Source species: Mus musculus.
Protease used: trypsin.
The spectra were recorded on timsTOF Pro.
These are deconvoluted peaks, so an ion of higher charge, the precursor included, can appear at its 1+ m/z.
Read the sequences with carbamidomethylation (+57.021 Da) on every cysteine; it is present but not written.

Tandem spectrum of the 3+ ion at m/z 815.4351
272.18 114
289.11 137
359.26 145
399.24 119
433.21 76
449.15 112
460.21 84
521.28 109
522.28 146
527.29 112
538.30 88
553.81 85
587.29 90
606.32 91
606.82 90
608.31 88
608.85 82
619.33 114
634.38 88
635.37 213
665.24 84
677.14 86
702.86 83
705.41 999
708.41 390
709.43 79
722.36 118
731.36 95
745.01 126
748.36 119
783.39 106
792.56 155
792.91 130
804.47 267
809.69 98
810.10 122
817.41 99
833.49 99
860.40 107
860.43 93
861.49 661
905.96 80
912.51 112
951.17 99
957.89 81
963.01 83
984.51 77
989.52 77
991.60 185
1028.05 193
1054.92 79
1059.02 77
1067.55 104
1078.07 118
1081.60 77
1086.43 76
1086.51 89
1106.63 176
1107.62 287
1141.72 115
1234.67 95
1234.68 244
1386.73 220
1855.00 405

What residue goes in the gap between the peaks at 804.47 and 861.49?
A gap of 57.02 fits glycine (G), residue mass 57.02.

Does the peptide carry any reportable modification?
Yes, modified as follows: deamidation on N14.

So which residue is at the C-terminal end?
Lysine, i.e. K.

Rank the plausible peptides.
VNHAVLAVGYGEQN(deam)GLLYWIVK
Match probability: 99%
Other contenders: -

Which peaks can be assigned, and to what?
y3 = 359.26, y5 = 708.41, y8 = 991.60, y9 = 1106.63, y9++ = 553.81, y10 = 1234.68, y16++ = 905.96, b5 = 521.28, b6 = 634.38, b7 = 705.41, b8 = 804.47, b9 = 861.49, b11 = 1081.60, b17-NH3++ = 860.43, internal WIV = 399.24